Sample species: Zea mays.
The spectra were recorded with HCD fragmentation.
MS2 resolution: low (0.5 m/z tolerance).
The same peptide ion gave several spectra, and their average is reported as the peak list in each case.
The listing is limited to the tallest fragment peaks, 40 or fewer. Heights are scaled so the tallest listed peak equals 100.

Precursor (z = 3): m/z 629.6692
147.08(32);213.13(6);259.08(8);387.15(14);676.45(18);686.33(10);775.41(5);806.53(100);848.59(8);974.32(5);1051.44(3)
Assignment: RTNPTTSRPGISTIEEK, about even, 60%; else anything else, about even, 40%
What each peak is:
147.08(32) = y1;213.13(6) = none;259.08(8) = y2-NH3;387.15(14) = y3-H2O;676.45(18) = b13-H2O++;686.33(10) = none;775.41(5) = none;806.53(100) = b15++;848.59(8) = none;974.32(5) = none;1051.44(3) = b10-NH3